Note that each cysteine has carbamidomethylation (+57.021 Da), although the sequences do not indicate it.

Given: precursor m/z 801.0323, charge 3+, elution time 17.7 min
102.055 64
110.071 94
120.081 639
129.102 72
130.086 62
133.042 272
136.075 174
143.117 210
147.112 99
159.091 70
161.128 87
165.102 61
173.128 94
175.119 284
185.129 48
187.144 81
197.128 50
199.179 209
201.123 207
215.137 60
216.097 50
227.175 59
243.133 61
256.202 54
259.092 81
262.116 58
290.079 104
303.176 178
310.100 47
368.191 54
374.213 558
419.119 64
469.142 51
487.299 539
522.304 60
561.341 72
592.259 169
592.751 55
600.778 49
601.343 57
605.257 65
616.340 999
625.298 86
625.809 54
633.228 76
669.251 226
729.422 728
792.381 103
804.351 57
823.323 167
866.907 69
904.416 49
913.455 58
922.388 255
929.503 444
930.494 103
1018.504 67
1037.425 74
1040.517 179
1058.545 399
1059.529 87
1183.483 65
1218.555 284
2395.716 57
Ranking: {"VTSSM[Oxidation]M[Oxidation]PGVNFCEEAIEIAQR": 0.99}
Modifications: oxidation on M5 and oxidation on M6
Theoretical neutral mass: 2400.0760 Da
Intensity explained: 72%
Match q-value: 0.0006
Taxon: Dictyostelium discoideum
Residues whose order the peaks leave open: V1-T2, S3-M6, P7-G8, N10-F11, E14-A15
Fragment assignments:
102.06,E immonium
120.08,F immonium
133.04,C(cam) immonium
173.13,a2
175.12,y1
185.13,internal-AI
201.12,b2
215.14,internal-IE-CO
243.13,internal-IE
259.09,internal-EE
262.12,internal-NF
290.08,internal-CE
303.18,y2
368.19,internal-PGVN
374.21,y3
419.12,internal-CEE
469.14,internal-SSM[Oxidation]M[Oxidation]
487.30,y4
600.78,y10-H2O 2+
605.26,b6-CH4SO
616.34,y5
669.25,b6
729.42,y6
823.32,b8
866.91,y15 2+
922.39,b9
929.50,y8
1040.52,y9-H2O
1058.55,y9
1218.56,y10

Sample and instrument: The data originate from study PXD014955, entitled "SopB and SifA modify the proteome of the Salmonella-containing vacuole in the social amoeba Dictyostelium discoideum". The study's record names Dictyostelium discoideum and Salmonella enterica subsp. enterica serovar Typhimurium str. 14028S. Sample conditions: fraction: gel slice 2. Cleaved with trypsin. Note that the data were acquired on Q Exactive with HCD fragmentation.